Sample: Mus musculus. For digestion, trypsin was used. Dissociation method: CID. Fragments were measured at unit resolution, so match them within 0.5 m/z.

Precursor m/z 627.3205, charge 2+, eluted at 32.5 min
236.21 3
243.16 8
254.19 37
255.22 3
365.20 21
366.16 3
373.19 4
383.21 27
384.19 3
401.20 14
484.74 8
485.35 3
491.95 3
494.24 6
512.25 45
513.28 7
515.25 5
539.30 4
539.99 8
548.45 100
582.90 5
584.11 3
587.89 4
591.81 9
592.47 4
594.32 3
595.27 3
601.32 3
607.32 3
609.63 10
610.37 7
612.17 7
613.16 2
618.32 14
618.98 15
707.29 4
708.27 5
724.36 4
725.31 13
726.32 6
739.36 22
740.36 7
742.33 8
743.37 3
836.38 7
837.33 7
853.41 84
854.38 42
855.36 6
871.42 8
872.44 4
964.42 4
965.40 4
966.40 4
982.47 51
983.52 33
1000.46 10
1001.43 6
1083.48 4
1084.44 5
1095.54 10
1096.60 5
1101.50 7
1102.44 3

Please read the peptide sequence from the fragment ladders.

Neutral precursor mass: 1252.626 Da, from m/z 627.3205 at charge 2+.

y series, read from the C-terminus, starting from water plus a proton (19.018):
y(n) 254.19: +235.17 = a gap that this step does not resolve
y(n) 512.25: +258.06 = a mass that would fit E + E
y(n) 739.36: +227.11 = perhaps A + R, or K/Q + V, or L/I + N (order unknown)
y(n) 853.41: +114.05 = N
y(n) 982.47: +129.06 = E
y(n) 1095.54: +113.07 = L/I
Interval from the last y ion to the full peptide (MH+): 158.09 = perhaps A + S, or G + T (order unknown)

b ladder as read from the N-terminus, with a proton (1.007) as the base:
b(n) 401.20: +400.19 = a gap that this step does not resolve
b(n) 515.25: +114.05 = N
b(n) 742.33: +227.08 = perhaps A + R, or K/Q + V, or L/I + N (order unknown)
b(n) 871.42: +129.09 = E
b(n) 1000.46: +129.04 = E
b(n) 1101.50: +101.04 = T
Mass difference, last b ion to MH+ minus H2O: 134.12 = a gap that this step does not resolve

From these steps alone: [158.09 Da]LEN[227.08 Da]EET[134.12 Da]. Read L as L or I.

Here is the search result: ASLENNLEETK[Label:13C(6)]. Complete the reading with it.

158.09: AS, 158.069 by calculation
227.08: NL, 227.127 by calculation
134.12: K[Label:13C(6)], 134.115 by calculation
Its calculated mass is 1252.624 Da, and the precursor gives 1252.626.

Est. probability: 99%
What each peak is: 236.21 y_2-H2O, 254.19 y_2, 365.20 y_3-H2O, 373.19 a_4, 383.21 y_3 or b_4-H2O, 401.20 b_4, 494.24 y_4-H2O, 512.25 y_4, 513.28 y_4 isotope, 515.25 b_5, 548.45 y_9++, 591.81 y_10++, 601.32 a_6, 607.32 y_5-H2O, 612.17 b_6-NH3, 613.16 b_6-NH3 isotope, 618.32 precursor-H2O++, 724.36 b_7-H2O, 725.31 b_7-NH3, 726.32 b_7-NH3 isotope, 739.36 y_6, 740.36 y_6 isotope, 742.33 b_7, 743.37 b_7 isotope, 836.38 y_7-NH3, 853.41 y_7, 854.38 y_7 isotope, 871.42 b_8, 872.44 b_8 isotope, 964.42 y_8-H2O, 965.40 y_8-NH3, 982.47 y_8, 983.52 y_8 isotope, 1000.46 b_9, 1001.43 b_9 isotope, 1083.48 b_10-H2O, 1084.44 b_10-NH3, 1095.54 y_9, 1096.60 y_9 isotope, 1101.50 b_10, 1102.44 b_10 isotope